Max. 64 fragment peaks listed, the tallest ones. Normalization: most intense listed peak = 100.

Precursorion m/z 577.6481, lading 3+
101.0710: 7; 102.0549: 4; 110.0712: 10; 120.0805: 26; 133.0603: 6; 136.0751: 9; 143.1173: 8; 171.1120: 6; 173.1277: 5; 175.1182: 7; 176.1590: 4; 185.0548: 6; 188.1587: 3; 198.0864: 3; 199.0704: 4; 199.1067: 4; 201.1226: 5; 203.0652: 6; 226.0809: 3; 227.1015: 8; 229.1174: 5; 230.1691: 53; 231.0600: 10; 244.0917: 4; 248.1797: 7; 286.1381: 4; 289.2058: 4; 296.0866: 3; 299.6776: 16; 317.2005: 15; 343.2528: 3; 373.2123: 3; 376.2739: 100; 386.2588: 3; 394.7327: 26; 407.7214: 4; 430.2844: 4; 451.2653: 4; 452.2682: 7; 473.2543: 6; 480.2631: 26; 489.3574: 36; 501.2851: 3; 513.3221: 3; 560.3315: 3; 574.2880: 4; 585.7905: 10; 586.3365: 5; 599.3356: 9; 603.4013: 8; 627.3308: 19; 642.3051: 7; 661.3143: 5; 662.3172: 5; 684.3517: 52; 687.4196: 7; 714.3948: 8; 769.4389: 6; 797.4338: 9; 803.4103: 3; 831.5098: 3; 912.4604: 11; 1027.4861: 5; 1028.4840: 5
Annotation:
ion	m/z
y1	376.2739
y2	489.3574
b1	317.2005
b2	480.2631
b3	627.3308
b4	684.3517
b5	797.4338
b6	912.4604
b7	1027.4861
y4-NH3	687.4196
a1	289.2058
a2	452.2682
a3	599.3356
a5	769.4389
GL-CO internal	143.1173
GL internal	171.1120
SI-CO internal	173.1277
SI internal	201.1226
DD-CO internal	203.0652
LD internal	229.1174
DD internal	231.0600
DQ internal	244.0917
GLD internal	286.1381
immonium Q	101.0710
immonium F	120.0805
immonium Y	136.0751
whole tag	230.1691
b7 13C	1028.4840
Assignment: (+229.16)-SYFGLDDQSIK(+229.16) - 99%
Formula: C73[13C]8H125N15[15N]2O24; Calculated monoisotopic mass: 1729.9292 Da; Error: -3.9 ppm; Bonds covered: 9 of 10; Protein match: Interferon gamma inducible protein 47 (Ifi47, Q99M59); Residues: 323-333; Species: Mus musculus; Observed mass: 1729.922 Da; Stretches of unproven order: Q8-S9

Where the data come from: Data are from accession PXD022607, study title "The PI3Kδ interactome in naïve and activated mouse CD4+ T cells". This one is from Mus musculus. Protease: trypsin. Instrument = Q Exactive Plus; fragmentation = HCD.